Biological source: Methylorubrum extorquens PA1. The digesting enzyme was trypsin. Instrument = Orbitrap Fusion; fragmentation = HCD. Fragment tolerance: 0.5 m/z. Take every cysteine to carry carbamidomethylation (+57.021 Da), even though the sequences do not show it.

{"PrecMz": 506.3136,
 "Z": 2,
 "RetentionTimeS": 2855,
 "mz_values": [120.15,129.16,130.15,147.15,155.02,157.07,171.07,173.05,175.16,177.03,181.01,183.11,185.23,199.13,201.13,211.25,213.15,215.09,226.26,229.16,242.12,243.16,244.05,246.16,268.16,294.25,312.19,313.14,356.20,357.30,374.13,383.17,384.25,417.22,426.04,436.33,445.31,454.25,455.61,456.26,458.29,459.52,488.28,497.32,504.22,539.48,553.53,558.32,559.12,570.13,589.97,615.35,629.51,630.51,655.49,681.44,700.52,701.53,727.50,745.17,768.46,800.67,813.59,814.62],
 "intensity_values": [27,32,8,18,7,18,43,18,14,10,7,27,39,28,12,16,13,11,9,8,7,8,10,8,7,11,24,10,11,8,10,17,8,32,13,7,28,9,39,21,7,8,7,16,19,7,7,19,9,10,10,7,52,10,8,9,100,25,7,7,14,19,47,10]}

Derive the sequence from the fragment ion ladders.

Precursor m/z 506.3136, charge 2+, neutral mass 1010.613 Da.

y-ion series, C-terminus onward, starting at 19.018 (water plus a proton):
y1 147.15: +128.13 = K/Q
y2 246.16: +99.01 = V
y3 374.13: +127.97 = K/Q
y4 445.31: +71.18 = A
y5 558.32: +113.01 = L/I
y6 629.51: +71.19 = A
y7 700.52: +71.01 = A
y8 813.59: +113.07 = L/I
Step from the final y ion to the whole peptide (MH+): 198.03 = perhaps P + T, or V + V (order unknown)

b series, N-terminal residue first, counted from a proton (1.007):
b2 199.13: +198.12 = perhaps P + T, or V + V (order unknown)
b3 312.19: +113.06 = L/I
b4 383.17: +70.98 = A
b5 454.25: +71.08 = A

So far the sequence reads <gap 198.12>LAALA(K/Q)V(K/Q), with masses in place of the unread parts. Each L may be isoleucine.

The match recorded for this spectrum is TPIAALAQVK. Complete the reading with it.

TP weighs 198.100, for the gap of 198.12.
Peptide mass: 1010.612 Da (calculated).

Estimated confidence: 99%
Identified fragments: y1-H2O at 129.16, y1 at 147.15, a2 at 171.07, b2-H2O at 181.01, b2 at 199.13, y2-NH3 at 229.16, y2 at 246.16, b3-H2O at 294.25, b3 at 312.19, y3 at 374.13, b4 at 383.17, b5-H2O at 436.33, y4 at 445.31, b5 at 454.25, precursor-H2O^2 at 497.32, a6 at 539.48, y5 at 558.32, y6 at 629.51, y6 13C at 630.51, y7 at 700.52, y7 13C at 701.53, y8 at 813.59, y8 13C at 814.62